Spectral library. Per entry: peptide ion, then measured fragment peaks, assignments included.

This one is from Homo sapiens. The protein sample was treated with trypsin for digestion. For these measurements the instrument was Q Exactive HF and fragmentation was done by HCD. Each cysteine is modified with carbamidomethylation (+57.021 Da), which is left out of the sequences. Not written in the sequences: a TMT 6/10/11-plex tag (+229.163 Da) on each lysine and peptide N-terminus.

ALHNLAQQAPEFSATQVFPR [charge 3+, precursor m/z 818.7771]
110.072  15 immonium H
120.081  5 immonium F
175.119  6 y1
199.108  10 internal PE-CO
200.103  6 internal AQ
227.103  17 internal PE
228.134  5 internal NL
230.170  12 intact tag
239.114  4
240.098  6
255.145  7 y2-NH3
257.124  4 internal QQ
262.181  6
272.172  7 y2
276.179  30 b3++
301.207  10 b1
319.203  5
333.200  100 b4++
367.232  8
374.171  6 internal PEF
375.745  17
389.742  37 b5++
414.291  27 b2
419.240  5 y3
425.261  20 b6++
433.774  5
489.290  11 b7++
523.356  6 a3
551.351  26 b3
665.393  24 b4
747.415  6 y6
750.482  6 a5
778.477  15 b5
849.514  14 b6
905.484  12 y8
977.573  8 b7
1052.552  15 y9
1181.595  6 y10
1278.648  35 y11
1349.687  6 y12
Match confidence: almost certain, 99%

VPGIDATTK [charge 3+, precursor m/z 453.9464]
110.072  14
116.071  6
120.081  10
155.082  10 internal PG
158.092  7
159.076  10
173.150  8
175.119  31
185.092  6
186.153  5
230.170  100 intact tag
230.176  8
248.181  7
248.187  7
271.678  13
301.244  42 a1
315.259  8
329.238  87 b1
343.254  15
376.276  61 y1
383.193  16 internal PGID
426.291  6 b2
477.323  55 y2
483.313  99 b3
490.322  29
542.350  11
564.314  6
568.402  12 a4
578.371  21 y3
596.397  17 b4
603.406  11
631.398  4 y4-H2O
644.345  8
649.408  5 y4
711.424  37 b5
732.450  5
748.435  7
749.436  11
751.444  9
752.443  10
Match confidence: almost certain, 99%